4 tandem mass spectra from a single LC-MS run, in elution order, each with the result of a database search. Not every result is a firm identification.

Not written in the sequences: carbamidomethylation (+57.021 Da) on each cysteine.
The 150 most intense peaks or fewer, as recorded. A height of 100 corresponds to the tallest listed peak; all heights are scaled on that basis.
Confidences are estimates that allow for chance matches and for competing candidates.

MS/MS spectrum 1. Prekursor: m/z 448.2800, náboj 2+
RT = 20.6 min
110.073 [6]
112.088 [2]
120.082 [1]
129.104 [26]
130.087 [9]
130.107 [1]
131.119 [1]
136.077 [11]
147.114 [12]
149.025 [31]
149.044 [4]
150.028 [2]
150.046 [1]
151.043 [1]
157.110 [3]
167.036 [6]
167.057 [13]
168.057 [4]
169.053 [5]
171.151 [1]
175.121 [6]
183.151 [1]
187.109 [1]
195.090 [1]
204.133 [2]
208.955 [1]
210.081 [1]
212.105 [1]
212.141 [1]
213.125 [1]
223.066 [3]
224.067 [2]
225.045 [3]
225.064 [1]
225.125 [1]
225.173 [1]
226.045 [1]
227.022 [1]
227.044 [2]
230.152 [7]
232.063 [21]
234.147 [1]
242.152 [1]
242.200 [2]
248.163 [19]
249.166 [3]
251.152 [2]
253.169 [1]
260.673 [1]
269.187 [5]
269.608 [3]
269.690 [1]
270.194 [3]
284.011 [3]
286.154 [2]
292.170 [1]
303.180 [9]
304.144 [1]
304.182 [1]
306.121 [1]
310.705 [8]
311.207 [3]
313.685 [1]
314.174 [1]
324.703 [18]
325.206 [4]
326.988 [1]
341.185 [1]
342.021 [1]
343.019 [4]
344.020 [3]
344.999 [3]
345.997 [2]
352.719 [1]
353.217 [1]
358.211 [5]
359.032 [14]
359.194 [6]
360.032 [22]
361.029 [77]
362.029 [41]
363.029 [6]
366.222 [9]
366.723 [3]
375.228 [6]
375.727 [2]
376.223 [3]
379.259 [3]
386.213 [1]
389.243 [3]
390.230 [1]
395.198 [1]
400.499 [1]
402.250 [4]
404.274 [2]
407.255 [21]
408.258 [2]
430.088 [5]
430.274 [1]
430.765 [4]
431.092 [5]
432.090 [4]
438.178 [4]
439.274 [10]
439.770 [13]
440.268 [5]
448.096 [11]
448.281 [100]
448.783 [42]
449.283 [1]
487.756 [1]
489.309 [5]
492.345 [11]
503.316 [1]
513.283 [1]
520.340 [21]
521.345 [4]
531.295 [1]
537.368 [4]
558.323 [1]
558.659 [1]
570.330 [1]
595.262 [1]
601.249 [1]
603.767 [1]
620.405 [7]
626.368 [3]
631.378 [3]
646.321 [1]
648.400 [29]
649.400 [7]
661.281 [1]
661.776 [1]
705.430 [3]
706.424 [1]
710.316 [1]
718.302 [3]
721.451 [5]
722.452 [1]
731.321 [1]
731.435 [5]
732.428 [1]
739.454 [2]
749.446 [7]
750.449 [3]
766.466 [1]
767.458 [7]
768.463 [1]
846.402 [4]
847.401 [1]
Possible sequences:
- RIHLQTK (near certain, 99%)
Theoretical neutral mass: 894.5399 Da; Mass error: +6.1 ppm; Explained intensity: 51%; Taxon: Homo sapiens
Matched peaks: 110.07 immonium H | 112.09 immonium R-17 | 129.10 y1-18 | 130.09 y1-17 | 130.11 y1-18 isotope | 147.11 y1 | 230.15 y2-18 | 242.20 a2 | 248.16 y2 | 249.17 y2 isotope | 253.17 b2-17 | 260.67 b4^2+ | 270.19 b2 | 313.69 y5^2+ | 324.70 b5^2+ | 325.21 b5^2+ isotope | 358.21 y3-18 | 359.19 y3-17 | 366.22 b6-18^2+ | 366.72 b6-18^2+ isotope | 375.23 b6^2+ | 375.73 b6^2+ isotope | 376.22 y3 | 379.26 a3 | 389.24 b3-18 | 390.23 b3-17 | 407.26 b3 | 408.26 b3 isotope | 439.27 parent-18^2+ | 439.77 parent-17^2+ | 440.27 parent-17^2+ isotope | 448.28 parent^2+ | 448.78 parent^2+ isotope | 449.28 parent^2+ 2nd isotope | 489.31 y4 | 492.35 a4 | 503.32 b4-17 | 520.34 b4 | 521.35 b4 isotope | 620.41 a5 | 626.37 y5 | 631.38 b5-17 | 648.40 b5 | 649.40 b5 isotope | 721.45 a6 | 722.45 a6 isotope | 731.44 b6-18 | 732.43 b6-17 | 739.45 y6 | 749.45 b6 | 750.45 b6 isotope

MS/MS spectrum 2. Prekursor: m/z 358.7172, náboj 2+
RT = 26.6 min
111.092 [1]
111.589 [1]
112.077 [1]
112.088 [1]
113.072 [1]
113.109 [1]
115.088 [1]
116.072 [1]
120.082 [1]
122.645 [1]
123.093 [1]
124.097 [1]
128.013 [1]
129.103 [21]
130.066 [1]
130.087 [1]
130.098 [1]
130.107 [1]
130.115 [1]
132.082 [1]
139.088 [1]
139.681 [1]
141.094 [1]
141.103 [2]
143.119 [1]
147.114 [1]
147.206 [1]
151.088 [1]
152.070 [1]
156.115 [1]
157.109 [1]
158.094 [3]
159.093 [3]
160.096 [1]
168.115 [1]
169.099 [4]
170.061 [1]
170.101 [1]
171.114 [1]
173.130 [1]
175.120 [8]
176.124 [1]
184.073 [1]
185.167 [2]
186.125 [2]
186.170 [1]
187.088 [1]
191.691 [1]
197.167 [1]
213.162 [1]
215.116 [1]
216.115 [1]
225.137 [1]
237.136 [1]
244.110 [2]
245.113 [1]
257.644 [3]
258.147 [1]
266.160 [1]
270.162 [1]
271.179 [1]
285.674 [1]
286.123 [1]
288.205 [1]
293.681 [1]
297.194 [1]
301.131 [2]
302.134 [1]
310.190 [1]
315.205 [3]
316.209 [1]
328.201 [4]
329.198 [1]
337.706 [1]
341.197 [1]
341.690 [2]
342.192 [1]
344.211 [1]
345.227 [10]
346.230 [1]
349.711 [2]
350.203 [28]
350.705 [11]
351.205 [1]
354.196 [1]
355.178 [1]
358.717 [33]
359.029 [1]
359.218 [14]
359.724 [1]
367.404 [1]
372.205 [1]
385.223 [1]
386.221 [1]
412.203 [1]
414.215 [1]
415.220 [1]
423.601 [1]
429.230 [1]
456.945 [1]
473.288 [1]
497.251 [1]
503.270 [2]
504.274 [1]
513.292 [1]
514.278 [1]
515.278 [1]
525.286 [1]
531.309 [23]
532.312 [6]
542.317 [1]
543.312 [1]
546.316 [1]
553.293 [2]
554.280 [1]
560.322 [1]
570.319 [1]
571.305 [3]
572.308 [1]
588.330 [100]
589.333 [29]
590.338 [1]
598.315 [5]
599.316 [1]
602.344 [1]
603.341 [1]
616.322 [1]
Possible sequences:
- KGWGLR (toss-up, 50%)
- KGWGIR (toss-up, 50%)
Matched peaks (first sequence): 112.09 immonium R-17 | 143.12 int GL-28 | 157.11 y1-18 | 158.09 y1-17 | 159.09 immonium W | 160.10 immonium W isotope | 168.12 b2-18 | 169.10 b2-17 | 170.10 b2-17 isotope | 171.11 int GL | 175.12 y1 | 176.12 y1 isotope | 186.13 b2 | 215.12 b4^2+ | 216.12 int GW-28 | 244.11 int GW | 245.11 int GW isotope | 257.64 y4-17^2+ | 258.15 y4-17^2+ isotope | 266.16 y4^2+ | 271.18 y2-17 | 288.21 y2 | 301.13 int GWG | 302.13 int GWG isotope | 328.20 y3-17 | 344.21 a3 | 345.23 y3 | 346.23 y3 isotope | 349.71 parent-18^2+ | 350.20 parent-17^2+ | 350.71 parent-17^2+ isotope | 351.21 parent-17^2+ 2nd isotope | 354.20 b3-18 | 355.18 b3-17 | 358.72 parent^2+ | 359.22 parent^2+ isotope | 372.21 b3 | 412.20 b4-17 | 414.22 int GWGL | 415.22 int GWGL isotope | 429.23 b4 | 514.28 y4-17 | 515.28 y4-17 isotope | 525.29 b5-17 | 531.31 y4 | 532.31 y4 isotope | 542.32 b5 | 571.31 y5-17 | 572.31 y5-17 isotope | 588.33 y5 | 589.33 y5 isotope | 590.34 y5 2nd isotope

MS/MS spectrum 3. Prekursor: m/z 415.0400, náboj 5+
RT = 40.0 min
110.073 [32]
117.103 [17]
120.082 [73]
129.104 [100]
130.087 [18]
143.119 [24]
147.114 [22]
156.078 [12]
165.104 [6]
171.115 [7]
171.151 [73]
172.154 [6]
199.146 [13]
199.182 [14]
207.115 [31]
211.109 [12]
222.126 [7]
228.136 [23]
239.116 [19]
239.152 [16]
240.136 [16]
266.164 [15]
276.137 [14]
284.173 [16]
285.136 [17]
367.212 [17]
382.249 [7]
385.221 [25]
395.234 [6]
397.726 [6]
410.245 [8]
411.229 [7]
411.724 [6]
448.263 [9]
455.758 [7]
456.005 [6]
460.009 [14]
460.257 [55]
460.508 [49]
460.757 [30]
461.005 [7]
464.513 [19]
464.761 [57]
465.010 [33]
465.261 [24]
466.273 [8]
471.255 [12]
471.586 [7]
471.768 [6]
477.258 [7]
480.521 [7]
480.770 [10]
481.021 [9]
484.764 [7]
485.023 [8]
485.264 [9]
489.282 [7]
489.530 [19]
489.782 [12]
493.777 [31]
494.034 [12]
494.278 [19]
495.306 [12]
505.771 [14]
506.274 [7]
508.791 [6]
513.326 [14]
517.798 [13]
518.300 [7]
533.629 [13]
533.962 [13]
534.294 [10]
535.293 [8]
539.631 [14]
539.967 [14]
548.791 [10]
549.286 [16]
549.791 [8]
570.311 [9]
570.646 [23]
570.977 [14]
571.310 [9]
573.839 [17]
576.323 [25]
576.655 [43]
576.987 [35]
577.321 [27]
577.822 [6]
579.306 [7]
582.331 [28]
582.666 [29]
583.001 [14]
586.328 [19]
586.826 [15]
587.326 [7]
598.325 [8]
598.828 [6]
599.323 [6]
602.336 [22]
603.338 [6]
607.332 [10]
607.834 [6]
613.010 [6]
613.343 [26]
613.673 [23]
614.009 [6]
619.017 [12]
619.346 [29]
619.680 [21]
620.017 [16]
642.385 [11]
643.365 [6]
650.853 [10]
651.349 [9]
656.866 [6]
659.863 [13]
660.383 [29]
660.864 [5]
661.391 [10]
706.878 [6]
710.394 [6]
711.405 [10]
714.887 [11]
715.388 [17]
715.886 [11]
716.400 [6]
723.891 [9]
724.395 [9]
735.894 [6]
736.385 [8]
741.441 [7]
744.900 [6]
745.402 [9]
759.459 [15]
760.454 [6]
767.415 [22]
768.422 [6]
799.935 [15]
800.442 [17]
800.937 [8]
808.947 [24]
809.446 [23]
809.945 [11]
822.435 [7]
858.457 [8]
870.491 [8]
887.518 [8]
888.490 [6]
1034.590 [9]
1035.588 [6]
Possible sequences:
- VVQKGLQFHFQVFKTHK (near certain, 99%)
Theoretical neutral mass: 2070.1527 Da; Mass error: +5.3 ppm; Explained intensity: 38%; Taxon: Homo sapiens
Matched peaks: 110.07 immonium H | 120.08 immonium F | 129.10 y1-18 | 130.09 y1-17 | 147.11 y1 | 171.15 a2 | 172.15 a2 isotope | 199.15 b2 | 266.16 y2-18 | 284.17 y2 | 367.21 y3-18 | 385.22 y3 | 495.31 y4-18 | 508.79 y8-18^2+ | 517.80 y8^2+ | 518.30 y8^2+ isotope | 539.63 y13^3+ | 539.97 y13^3+ isotope | 582.33 y14^3+ | 582.67 y14^3+ isotope | 583.00 y14^3+ 2nd isotope | 586.33 y9^2+ | 586.83 y9^2+ isotope | 587.33 y9^2+ 2nd isotope | 643.37 y5-17 | 650.85 y10-18^2+ | 651.35 y10-18^2+ isotope | 656.87 b11^2+ | 659.86 y10^2+ | 660.38 y5 | 661.39 y5 isotope | 714.89 y11-18^2+ | 715.39 y11-18^2+ isotope | 715.89 y11-18^2+ 2nd isotope | 723.89 y11^2+ | 724.40 y11^2+ isotope | 741.44 y6-18 | 759.46 y6 | 799.94 y13-18^2+ | 800.44 y13-18^2+ isotope | 800.94 y13-18^2+ 2nd isotope | 808.95 y13^2+ | 809.45 y13^2+ isotope | 809.95 y13^2+ 2nd isotope | 870.49 y7-17 | 887.52 y7 | 1034.59 y8 | 1035.59 y8 isotope

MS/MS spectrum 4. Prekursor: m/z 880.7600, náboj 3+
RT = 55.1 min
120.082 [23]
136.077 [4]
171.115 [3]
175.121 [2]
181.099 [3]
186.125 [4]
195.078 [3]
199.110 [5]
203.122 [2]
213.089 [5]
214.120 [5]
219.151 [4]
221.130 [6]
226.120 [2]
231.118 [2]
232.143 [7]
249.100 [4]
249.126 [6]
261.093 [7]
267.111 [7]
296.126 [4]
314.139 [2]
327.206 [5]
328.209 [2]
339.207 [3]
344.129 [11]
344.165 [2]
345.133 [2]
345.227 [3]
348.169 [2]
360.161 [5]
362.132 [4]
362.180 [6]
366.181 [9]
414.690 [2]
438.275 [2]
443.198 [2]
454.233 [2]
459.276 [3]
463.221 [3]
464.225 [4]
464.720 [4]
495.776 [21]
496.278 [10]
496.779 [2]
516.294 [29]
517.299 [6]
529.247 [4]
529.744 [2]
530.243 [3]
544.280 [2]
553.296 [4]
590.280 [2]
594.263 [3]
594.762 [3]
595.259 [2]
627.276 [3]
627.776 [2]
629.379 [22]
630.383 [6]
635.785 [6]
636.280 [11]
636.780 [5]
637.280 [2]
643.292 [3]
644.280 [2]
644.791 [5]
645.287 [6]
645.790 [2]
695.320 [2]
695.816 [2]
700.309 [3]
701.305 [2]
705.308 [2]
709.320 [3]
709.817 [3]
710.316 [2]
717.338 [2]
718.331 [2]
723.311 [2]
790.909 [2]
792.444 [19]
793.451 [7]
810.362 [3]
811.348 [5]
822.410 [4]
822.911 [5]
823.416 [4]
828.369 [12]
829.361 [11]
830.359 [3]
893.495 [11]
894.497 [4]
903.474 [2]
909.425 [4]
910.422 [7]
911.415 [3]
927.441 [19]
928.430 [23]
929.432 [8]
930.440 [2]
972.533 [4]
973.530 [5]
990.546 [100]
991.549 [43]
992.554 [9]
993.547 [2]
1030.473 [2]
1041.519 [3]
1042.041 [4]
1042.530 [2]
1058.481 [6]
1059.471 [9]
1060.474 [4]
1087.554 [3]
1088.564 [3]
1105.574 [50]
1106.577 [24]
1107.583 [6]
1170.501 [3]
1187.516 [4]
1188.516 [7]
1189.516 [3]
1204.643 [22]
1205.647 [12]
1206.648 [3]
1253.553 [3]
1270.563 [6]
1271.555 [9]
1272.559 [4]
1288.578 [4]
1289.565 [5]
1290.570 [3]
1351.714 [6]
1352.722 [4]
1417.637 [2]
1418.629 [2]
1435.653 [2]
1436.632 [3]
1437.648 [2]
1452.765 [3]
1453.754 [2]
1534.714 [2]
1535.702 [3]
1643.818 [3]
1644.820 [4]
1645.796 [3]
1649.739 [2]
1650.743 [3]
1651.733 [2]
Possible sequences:
- EHVYNGQ[Deamidated]VMETFVDPTYIGNIGR (toss-up, 50%)
- EHVYN[Deamidated]GQVMETFVDPTYIGNIGR (long shot, 25%)
- EHVYNGQVMETFVDPTYIGNIGR picked at isotope +1 (long shot, 25%)
Taxon: Homo sapiens
Matched peaks (first sequence): 120.08 immonium F | 136.08 immonium Y | 171.12 int IG | 175.12 y1 | 181.10 int PT-18 | 199.11 int PT | 203.12 int VM-28 | 213.09 int DP | 221.13 int TF-28 | 231.12 int VM | 232.14 y2 | 249.10 b2-18 | 249.13 int TF | 261.09 int ME | 267.11 b2 | 296.13 int DPT-18 | 314.14 int DPT | 345.23 y3 | 348.17 b3-18 | 360.16 int Q[Deamidated]VM | 366.18 b3 | 459.28 y4 | 463.22 int TFVD | 464.72 b8^2+ | 495.78 y9^2+ | 496.28 y9^2+ isotope | 496.78 y9^2+ 2nd isotope | 516.29 y5 | 517.30 y5 isotope | 529.25 b4 | 530.24 b9^2+ | 544.28 y10-18^2+ | 553.30 y10^2+ | 594.76 b10^2+ | 595.26 b10^2+ isotope | 629.38 y6 | 630.38 y6 isotope | 636.28 b11-18^2+ | 636.78 b11-18^2+ isotope | 637.28 b11-18^2+ 2nd isotope | 643.29 b5 | 645.29 b11^2+ | 645.79 b11^2+ isotope | 700.31 b6 | 709.82 b12-18^2+ | 710.32 b12-18^2+ isotope | 792.44 y7 | 793.45 y7 isotope | 811.35 b7-18 | 829.36 b7 | 830.36 b7 isotope | 893.50 y8 | 894.50 y8 isotope | 910.42 b8-18 | 928.43 b8 | 929.43 b8 isotope | 930.44 b8 2nd isotope | 972.53 y9-18 | 973.53 y9-17 | 990.55 y9 | 991.55 y9 isotope | 992.55 y9 2nd isotope | 1059.47 b9 | 1060.47 b9 isotope | 1087.55 y10-18 | 1088.56 y10-18 isotope | 1105.57 y10 | 1106.58 y10 isotope | 1107.58 y10 2nd isotope | 1170.50 b10-18 | 1188.52 b10 | 1189.52 b10 isotope | 1204.64 y11 | 1205.65 y11 isotope | 1206.65 y11 2nd isotope | 1271.56 b11-18 | 1272.56 b11-18 isotope | 1289.57 b11 | 1290.57 b11 isotope | 1351.71 y12 | 1352.72 y12 isotope | 1418.63 b12-18 | 1436.63 b12 | 1452.77 y13 | 1535.70 b13 | 1650.74 b14 | 1651.73 b14 isotope

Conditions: This one is from Homo sapiens. Proteins were proteolysed with trypsin. Fragmentation used: HCD.